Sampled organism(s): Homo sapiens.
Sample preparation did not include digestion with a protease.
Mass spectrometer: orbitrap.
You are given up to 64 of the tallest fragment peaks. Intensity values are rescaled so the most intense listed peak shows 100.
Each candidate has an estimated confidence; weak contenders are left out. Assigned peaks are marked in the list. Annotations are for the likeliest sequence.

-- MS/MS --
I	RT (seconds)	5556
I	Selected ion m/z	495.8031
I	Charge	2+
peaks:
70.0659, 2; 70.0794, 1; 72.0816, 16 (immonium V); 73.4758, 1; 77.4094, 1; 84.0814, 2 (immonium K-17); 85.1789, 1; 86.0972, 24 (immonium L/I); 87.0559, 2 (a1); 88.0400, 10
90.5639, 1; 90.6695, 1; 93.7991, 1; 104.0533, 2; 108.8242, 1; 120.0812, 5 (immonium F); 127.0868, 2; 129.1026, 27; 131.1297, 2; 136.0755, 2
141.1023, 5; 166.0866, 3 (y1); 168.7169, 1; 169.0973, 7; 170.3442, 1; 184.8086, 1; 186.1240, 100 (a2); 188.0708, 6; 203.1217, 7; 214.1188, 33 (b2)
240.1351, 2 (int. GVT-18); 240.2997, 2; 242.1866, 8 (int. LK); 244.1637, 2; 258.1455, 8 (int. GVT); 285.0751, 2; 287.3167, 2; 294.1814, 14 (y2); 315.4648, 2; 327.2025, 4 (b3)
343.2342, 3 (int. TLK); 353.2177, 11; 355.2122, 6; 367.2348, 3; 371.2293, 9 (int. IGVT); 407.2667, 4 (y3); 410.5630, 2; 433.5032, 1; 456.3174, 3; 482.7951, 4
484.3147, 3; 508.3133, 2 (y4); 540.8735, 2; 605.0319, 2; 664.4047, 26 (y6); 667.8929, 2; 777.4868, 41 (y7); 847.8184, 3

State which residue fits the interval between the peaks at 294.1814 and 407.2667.
The difference is 113.0853, which corresponds to leucine or isoleucine (L/I), residue mass 113.0841.

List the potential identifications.
NVIGVTLKF
Probability correct: 0.99

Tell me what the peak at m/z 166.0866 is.
Identity of m/z 166.0866: y1 - the last residue (F), charge 1+.

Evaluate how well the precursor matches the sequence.
The error is +0.7 ppm, given a calculated m/z of 495.8028.

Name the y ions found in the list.
y1, y2, y3, y4, y6 and y7.